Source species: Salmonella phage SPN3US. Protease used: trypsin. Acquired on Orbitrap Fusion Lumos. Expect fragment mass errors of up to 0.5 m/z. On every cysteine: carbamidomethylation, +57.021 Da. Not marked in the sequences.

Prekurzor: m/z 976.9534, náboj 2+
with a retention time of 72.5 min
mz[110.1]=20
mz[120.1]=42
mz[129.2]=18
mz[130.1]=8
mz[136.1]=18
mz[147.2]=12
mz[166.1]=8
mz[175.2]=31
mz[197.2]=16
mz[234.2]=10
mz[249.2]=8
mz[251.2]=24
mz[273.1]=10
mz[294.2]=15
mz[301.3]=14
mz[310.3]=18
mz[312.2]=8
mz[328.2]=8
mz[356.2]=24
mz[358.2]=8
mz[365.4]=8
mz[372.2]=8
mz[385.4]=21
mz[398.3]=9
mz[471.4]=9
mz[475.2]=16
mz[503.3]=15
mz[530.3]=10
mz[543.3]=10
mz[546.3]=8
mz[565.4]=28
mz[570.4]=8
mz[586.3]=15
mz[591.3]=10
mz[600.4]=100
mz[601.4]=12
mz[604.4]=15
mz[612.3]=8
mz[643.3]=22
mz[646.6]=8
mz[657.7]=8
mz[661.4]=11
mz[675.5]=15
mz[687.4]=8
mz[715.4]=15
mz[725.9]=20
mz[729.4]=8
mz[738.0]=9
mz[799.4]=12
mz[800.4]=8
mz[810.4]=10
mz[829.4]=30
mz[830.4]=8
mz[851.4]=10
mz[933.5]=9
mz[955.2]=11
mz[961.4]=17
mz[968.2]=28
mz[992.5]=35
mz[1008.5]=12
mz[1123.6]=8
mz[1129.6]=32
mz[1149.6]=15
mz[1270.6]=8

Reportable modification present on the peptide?
Yes, this peptide carries cyclisation to pyroglutamate on the N-terminus.

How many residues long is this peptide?
Residues: 17.

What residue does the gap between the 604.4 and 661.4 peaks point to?
A gap of 57.0 fits glycine (G), residue mass 57.0.

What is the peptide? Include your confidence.
(-17.03)-QMLFTGYHYNDGPTAVR - 0.99

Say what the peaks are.
y1 at 175.2, y5 at 543.3, y6 at 600.4, y7 at 715.4, y8 at 829.4, y9 at 992.5, y10 at 1129.6, y10(2+) at 565.4, y12(2+) at 675.5, y13(2+) at 725.9, y14(2+) at 799.4, b3 at 356.2, b4 at 503.3, b5 at 604.4, b6 at 661.4, b8 at 961.4, b5-18 at 586.3, b6-18 at 643.3, a3 at 328.2, a4 at 475.2, a8 at 933.5, p-18(2+) at 968.2, imm H at 110.1, imm F at 120.1, imm Y at 136.1, y6 M+1 at 601.4, y8 M+1 at 830.4

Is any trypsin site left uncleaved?
No missed cleavages.

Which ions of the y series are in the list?
y1, y5, y6, y7, y8, y9, y10, y12, y13 and y14.